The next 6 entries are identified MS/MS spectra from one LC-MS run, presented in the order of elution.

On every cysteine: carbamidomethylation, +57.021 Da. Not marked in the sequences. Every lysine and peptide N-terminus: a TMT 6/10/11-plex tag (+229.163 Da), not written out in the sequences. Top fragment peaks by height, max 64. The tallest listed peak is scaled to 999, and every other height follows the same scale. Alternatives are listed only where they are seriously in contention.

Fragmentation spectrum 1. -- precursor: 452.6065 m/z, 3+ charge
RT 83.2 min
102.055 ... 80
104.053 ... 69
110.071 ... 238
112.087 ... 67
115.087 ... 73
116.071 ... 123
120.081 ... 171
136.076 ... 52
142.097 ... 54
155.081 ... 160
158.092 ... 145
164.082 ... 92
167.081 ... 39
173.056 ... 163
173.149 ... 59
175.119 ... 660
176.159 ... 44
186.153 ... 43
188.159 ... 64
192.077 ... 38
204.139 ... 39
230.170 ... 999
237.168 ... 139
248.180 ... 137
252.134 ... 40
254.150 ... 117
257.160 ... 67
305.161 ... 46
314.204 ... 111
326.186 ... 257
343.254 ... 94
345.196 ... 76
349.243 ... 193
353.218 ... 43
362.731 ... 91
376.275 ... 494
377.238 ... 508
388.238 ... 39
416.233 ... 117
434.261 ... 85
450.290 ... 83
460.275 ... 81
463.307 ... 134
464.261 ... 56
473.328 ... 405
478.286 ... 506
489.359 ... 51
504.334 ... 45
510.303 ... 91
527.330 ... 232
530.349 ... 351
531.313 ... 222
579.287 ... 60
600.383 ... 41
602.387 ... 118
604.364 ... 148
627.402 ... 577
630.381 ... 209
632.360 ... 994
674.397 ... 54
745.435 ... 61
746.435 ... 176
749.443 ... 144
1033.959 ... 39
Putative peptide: FTPGPPGPK
Certainty: 99%
Intensity explained: 55% | Backbone bonds with an ion: 7 of 8 | Source protein: Structural maintenance of chromosomes flexible hinge domain-containing protein 1 (Smchd1, Q6P5D8) | Observed mass: 1354.798 Da
Fragment matches: 120.081 -> imm. F; 155.081 -> internal PG; 230.170 -> tag ion; 237.168 -> y2(2+); 252.134 -> internal PGP; 314.204 -> y4(2+); 349.243 -> a1; 362.731 -> y5(2+); 376.275 -> y1; 377.238 -> b1; 450.290 -> a2; 460.275 -> b2-H2O; 473.328 -> y2; 478.286 -> b2; 530.349 -> y3; 604.364 -> a4; 627.402 -> y4; 632.360 -> b4

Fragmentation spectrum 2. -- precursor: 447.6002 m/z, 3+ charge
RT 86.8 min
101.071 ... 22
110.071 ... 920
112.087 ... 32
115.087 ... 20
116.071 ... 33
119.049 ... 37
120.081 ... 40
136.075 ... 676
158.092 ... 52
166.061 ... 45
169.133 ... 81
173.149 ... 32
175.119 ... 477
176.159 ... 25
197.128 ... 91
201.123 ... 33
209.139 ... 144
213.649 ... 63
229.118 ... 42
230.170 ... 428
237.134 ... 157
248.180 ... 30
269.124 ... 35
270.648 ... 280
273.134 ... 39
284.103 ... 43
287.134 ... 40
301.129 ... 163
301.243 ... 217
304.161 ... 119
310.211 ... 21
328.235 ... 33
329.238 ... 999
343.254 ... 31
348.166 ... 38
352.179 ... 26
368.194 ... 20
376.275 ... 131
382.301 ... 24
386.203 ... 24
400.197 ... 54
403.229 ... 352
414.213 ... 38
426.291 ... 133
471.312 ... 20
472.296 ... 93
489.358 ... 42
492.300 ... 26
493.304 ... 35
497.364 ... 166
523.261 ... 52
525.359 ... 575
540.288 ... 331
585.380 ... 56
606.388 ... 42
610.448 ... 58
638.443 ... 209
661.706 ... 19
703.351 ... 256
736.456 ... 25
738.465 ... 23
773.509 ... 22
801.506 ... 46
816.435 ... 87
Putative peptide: VPVLYHVER
Certainty: 99%
Intensity explained: 87% | Backbone bonds with an ion: 8 of 8 | Source protein: Acyl-coenzyme A thioesterase 8 (Acot8, P58137) | Observed mass: 1339.779 Da
Fragment matches: 110.071 -> imm. H; 112.087 -> imm. R-NH3; 136.075 -> imm. Y; 158.092 -> y1-NH3; 169.133 -> internal PV-CO; 175.119 -> y1; 197.128 -> internal PV; 201.123 -> internal VE-CO; 209.139 -> internal HV-CO; 229.118 -> internal VE; 230.170 -> tag ion; 237.134 -> internal HV; 270.648 -> y4(2+); 273.134 -> internal YH-CO; 287.134 -> y2-NH3; 301.129 -> internal YH; 301.243 -> a1; 304.161 -> y2; 310.211 -> internal PVL; 329.238 -> b1; 352.179 -> y5(2+); 386.203 -> y3-NH3; 400.197 -> internal YHV; 403.229 -> y3; 414.213 -> internal LYH; 426.291 -> b2; 497.364 -> a3; 523.261 -> y4-NH3; 525.359 -> b3; 540.288 -> y4; 610.448 -> a4; 638.443 -> b4; 703.351 -> y5; 773.509 -> a5; 801.506 -> b5; 816.435 -> y6

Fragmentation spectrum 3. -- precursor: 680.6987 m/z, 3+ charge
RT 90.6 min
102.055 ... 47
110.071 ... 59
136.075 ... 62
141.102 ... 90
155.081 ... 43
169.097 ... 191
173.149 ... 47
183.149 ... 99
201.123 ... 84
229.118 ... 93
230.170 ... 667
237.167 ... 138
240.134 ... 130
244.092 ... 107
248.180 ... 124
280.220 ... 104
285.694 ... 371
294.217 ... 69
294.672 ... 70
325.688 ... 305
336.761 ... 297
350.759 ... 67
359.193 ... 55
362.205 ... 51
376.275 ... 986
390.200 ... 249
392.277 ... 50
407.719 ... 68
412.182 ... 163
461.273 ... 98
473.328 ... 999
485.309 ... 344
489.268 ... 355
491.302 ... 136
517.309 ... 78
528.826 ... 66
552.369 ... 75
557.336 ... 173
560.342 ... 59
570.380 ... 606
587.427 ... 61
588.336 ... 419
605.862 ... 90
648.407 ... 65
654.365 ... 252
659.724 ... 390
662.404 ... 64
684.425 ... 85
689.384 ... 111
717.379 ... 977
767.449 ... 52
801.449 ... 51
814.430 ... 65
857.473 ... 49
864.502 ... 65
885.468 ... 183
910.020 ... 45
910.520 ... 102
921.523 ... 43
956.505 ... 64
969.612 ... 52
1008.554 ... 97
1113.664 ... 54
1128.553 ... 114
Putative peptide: CVVEPAAGDLDNPPK
Certainty: 99%
Intensity explained: 67% | Backbone bonds with an ion: 12 of 14 | Source protein: Inositol 1,4,5-trisphosphate-gated calcium channel ITPR3 (Itpr3, P70227) | Observed mass: 2039.074 Da
Fragment matches: 102.055 -> imm. E; 141.102 -> internal PA-CO; 169.097 -> internal PA; 201.123 -> internal VE-CO; 229.118 -> internal VE; 230.170 -> tag ion; 237.167 -> y2(2+); 240.134 -> internal PAA; 244.092 -> internal AGD; 285.694 -> y3(2+); 362.205 -> a1; 376.275 -> y1; 390.200 -> b1; 412.182 -> internal PAAGD; 461.273 -> a2; 473.328 -> y2; 489.268 -> b2; 552.369 -> y3-H2O; 560.342 -> a3; 570.380 -> y3; 588.336 -> b3; 684.425 -> y4; 689.384 -> a4; 717.379 -> b4; 814.430 -> b5; 857.473 -> a6; 885.468 -> b6; 956.505 -> b7; 1128.553 -> b9
Apparently also in the isolation window: KIM[Oxidation]ADSGPIYDK (3+), giving 491.302 -> y2; 654.365 -> y3; 767.449 -> y4; 864.502 -> y5; 921.523 -> y6; 1008.554 -> y7

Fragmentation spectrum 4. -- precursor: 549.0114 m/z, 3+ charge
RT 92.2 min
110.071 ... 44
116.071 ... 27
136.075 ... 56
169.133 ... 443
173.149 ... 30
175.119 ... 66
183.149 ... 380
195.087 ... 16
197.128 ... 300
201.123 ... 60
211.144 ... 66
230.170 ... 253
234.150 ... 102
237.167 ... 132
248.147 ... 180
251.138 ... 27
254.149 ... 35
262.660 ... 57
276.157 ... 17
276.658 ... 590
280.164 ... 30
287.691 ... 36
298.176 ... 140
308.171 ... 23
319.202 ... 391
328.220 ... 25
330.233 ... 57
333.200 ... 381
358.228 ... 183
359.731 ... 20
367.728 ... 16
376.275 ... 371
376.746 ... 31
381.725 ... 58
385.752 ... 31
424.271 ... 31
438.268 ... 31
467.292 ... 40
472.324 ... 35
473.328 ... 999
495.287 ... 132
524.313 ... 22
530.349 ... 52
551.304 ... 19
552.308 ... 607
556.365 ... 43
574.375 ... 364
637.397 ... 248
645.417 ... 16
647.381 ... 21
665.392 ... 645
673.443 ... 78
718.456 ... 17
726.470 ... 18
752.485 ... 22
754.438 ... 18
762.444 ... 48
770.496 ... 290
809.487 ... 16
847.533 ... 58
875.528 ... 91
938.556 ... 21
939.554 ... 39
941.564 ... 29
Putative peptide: QHGIPIPVTPK
Certainty: 99%
Intensity explained: 87% | Backbone bonds with an ion: 10 of 10 | Source protein: Argininosuccinate synthase (Ass1, P16460) | Observed mass: 1644.012 Da
Fragment matches: 110.071 -> imm. H; 169.133 -> internal PV-CO; 183.149 -> internal IP-CO; 195.087 -> internal HG; 197.128 -> internal PV; 201.123 -> internal VT; 211.144 -> internal IP; 230.170 -> tag ion; 237.167 -> y2(2+); 248.147 -> b2(2+); 276.658 -> b3(2+); 280.164 -> internal PVT-H2O; 287.691 -> y3(2+); 298.176 -> internal PVT; 308.171 -> internal HGI; 328.220 -> y4-H2O(2+); 330.233 -> a1; 333.200 -> b4(2+); 358.228 -> b1; 376.275 -> y1; 376.746 -> y5-H2O(2+); 381.725 -> b5(2+); 385.752 -> y5(2+); 438.268 -> b6(2+); 467.292 -> a2; 473.328 -> y2; 495.287 -> b2; 524.313 -> a3; 552.308 -> b3; 556.365 -> y3-H2O; 574.375 -> y3; 637.397 -> a4; 647.381 -> b4-H2O; 665.392 -> b4; 673.443 -> y4; 752.485 -> y5-H2O; 762.444 -> b5; 770.496 -> y5; 847.533 -> a6; 875.528 -> b6

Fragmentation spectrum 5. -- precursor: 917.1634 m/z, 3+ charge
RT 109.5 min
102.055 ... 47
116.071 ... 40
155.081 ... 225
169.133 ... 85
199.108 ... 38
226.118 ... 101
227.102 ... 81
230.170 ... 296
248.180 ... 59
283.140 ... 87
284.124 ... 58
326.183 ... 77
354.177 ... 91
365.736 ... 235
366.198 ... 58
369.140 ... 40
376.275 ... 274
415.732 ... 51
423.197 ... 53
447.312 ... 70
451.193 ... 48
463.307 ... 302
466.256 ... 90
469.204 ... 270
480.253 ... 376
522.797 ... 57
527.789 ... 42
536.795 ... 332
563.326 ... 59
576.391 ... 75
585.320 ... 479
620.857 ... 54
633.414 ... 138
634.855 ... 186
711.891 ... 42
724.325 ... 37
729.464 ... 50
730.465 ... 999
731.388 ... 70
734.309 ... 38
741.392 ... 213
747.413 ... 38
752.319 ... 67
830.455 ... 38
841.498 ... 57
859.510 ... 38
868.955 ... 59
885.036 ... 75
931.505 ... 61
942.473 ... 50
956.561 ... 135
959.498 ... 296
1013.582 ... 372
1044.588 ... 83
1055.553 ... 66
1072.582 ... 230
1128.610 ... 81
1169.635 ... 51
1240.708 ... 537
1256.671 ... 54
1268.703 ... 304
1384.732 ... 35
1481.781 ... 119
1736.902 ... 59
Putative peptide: RESEVELPVPGAGADGPEPGLSK
Certainty: 99%
Intensity explained: 89% | Backbone bonds with an ion: 18 of 22 | Source protein: RNA binding protein fox-1 homolog 2 (Rbfox2, Q8BP71) | Observed mass: 2748.468 Da
Fragment matches: 102.055 -> imm. E; 155.081 -> internal PG; 199.108 -> internal PE-CO; 226.118 -> internal PGA; 227.102 -> internal PE; 230.170 -> tag ion; 283.140 -> internal PGAG; 284.124 -> internal GPE; 354.177 -> internal PGAGA; 365.736 -> y5(2+); 366.198 -> b4(2+); 376.275 -> y1; 415.732 -> b5(2+); 463.307 -> y2; 469.204 -> internal PGAGAD; 480.253 -> b6(2+); 527.789 -> b7-H2O(2+); 536.795 -> b7(2+); 576.391 -> y3; 585.320 -> b8(2+); 633.414 -> y4; 634.855 -> b9(2+); 711.891 -> b11(2+); 730.465 -> y5; 731.388 -> b4; 741.392 -> y14(2+); 747.413 -> b12(2+); 830.455 -> b5; 841.498 -> y6-H2O; 859.510 -> y6; 868.955 -> b15(2+); 931.505 -> a6; 942.473 -> b6-NH3; 956.561 -> y7; 959.498 -> b6; 1013.582 -> y8; 1044.588 -> a7; 1055.553 -> b7-NH3; 1072.582 -> b7; 1128.610 -> y9; 1169.635 -> b8; 1240.708 -> a9; 1256.671 -> y11; 1268.703 -> b9; 1384.732 -> y13; 1481.781 -> y14; 1736.902 -> b15

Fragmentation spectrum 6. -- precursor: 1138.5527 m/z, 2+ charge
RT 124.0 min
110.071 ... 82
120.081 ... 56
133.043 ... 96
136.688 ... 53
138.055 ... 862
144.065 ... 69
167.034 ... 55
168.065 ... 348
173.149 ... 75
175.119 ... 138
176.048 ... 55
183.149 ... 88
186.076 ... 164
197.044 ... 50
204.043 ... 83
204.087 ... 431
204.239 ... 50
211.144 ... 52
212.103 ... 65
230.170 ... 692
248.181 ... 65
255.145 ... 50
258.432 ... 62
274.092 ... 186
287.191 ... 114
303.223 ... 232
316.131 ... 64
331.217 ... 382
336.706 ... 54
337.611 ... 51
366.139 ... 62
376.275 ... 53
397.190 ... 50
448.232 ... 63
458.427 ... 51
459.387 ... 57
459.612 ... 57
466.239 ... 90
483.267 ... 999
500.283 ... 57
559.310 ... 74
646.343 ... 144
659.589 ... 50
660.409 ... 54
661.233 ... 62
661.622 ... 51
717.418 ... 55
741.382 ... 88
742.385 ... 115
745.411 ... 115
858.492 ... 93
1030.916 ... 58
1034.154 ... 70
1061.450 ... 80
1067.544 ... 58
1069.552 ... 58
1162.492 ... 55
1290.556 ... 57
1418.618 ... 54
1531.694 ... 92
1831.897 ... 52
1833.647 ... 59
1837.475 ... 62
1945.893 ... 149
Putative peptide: TPMSVLQQTGGSMMDGPGPR
Certainty: 99%
Intensity explained: 45% | Backbone bonds with an ion: 10 of 19 | Source protein: Serine/arginine repetitive matrix protein 2 (Srrm2, Q8BTI8) | Observed mass: 2275.091 Da
Fragment matches: 175.119 -> y1; 212.103 -> internal GPG; 230.170 -> tag ion; 255.145 -> y2-NH3; 303.223 -> a1; 316.131 -> internal PMS; 331.217 -> b1; 466.239 -> y5-NH3; 483.267 -> y5; 559.310 -> b3; 646.343 -> b4; 717.418 -> a5; 745.411 -> b5; 858.492 -> b6; 1061.450 -> y11; 1162.492 -> y12; 1290.556 -> y13; 1418.618 -> y14; 1531.694 -> y15; 1945.893 -> y19

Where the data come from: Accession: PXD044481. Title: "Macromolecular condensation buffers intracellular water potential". The biological source of the sample is Mus musculus. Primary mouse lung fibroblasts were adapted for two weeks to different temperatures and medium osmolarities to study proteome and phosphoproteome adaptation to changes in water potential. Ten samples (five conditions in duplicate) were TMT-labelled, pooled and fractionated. Recorded for this sample: material: primary lung fibroblasts; tmt channels: control, hypoosmotic, hyperosmotic, low temperature, high temperature (duplicates) mixed in one run. The digestion used trypsin. Peptides were fragmented with HCD and the spectra were recorded on Q Exactive.